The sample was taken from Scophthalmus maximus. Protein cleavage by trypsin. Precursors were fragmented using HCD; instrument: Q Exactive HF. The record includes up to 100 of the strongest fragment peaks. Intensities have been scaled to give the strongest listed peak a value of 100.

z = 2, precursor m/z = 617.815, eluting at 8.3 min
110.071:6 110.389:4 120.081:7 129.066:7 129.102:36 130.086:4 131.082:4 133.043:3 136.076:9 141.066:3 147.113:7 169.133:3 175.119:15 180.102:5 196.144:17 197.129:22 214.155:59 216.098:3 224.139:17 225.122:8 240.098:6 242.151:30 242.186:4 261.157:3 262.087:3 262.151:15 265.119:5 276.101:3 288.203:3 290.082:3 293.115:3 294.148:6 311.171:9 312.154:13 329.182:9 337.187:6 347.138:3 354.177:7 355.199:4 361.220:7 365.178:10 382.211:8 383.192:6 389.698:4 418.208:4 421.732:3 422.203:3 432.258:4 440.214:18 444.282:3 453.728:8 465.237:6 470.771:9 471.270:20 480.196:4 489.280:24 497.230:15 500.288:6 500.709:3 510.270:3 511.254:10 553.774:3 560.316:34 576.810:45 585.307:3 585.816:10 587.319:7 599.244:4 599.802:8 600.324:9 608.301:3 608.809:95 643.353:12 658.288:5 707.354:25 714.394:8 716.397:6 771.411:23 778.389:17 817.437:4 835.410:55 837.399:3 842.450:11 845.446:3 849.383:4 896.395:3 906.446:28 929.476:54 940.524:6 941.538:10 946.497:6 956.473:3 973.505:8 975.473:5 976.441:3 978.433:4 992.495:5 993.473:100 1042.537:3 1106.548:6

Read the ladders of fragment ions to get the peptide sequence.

The precursor appears at m/z 617.815 with charge 2+; its neutral mass is 1233.615 Da.

y-ion ladder, read starting at the C-terminus, from H2O plus a proton (19.018):
y1 175.119: +156.101 = R
y2 262.151: +87.032 = S
y3 361.220: +99.069 = V
y4 432.258: +71.038 = A
y5 489.280: +57.022 = G
y6 560.316: +71.036 = A
y7 707.354: +147.038 = M(+15.99)
y8 778.389: +71.035 = A
y9 835.410: +57.021 = G
y10 906.446: +71.036 = A
y11 993.473: +87.027 = S
The gap from the last y ion to the whole peptide (MH+) is 241.15, which corresponds to a gap (could be L/I + Q, in either order)

For the b series, read from the N-terminus and start from a proton (1.007):
b2 242.151: +241.144 = a gap (could be L/I + Q, in either order)
b3 329.182: +87.031 = S

Reading, N- to C-terminus: {241.144}SAGAM[Oxidation]AGAVSR (unresolved stretches are given as masses).

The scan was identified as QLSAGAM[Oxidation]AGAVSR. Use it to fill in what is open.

QL accounts for the 241.144 gap (calc. 241.143).
The whole peptide comes to 1233.614 Da, against 1233.615 measured.

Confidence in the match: 99%
Annotated peaks: y11 at 993.47, prec-H2O++ at 608.81, a2 at 214.16, y9 at 835.41, y11-CH4SO at 929.48, y6 at 560.32, b2 at 242.15, y10 at 906.45, y7 at 707.35, y5 at 489.28, y9-CH4SO at 771.41, y5-H2O at 471.27, b5-NH3 at 440.21, b2-H2O at 224.14, y8 at 778.39, y1 at 175.12, y2 at 262.15, b3-NH3 at 312.15, y7-CH4SO at 643.35, y10-CH4SO at 842.45, b6-NH3 at 511.25, prec-CH4SO++ at 585.82, b3 at 329.18, b3-H2O at 311.17, y8-CH4SO at 714.39, y10++ at 453.73, b2-NH3 at 225.12, b4-H2O at 382.21, y3 at 361.22, y7++ at 354.18, int(AG) at 129.07, b4-NH3 at 383.19, b7-NH3 at 658.29, y11-H2O at 975.47, y9++ at 418.21, y4 at 432.26, y8++ at 389.70, int(AGAM[Oxidation]) at 347.14, int(GAM[Oxidation]) at 276.10, y11-NH3 at 976.44, b6-H2O at 510.27, int(SAG) at 216.10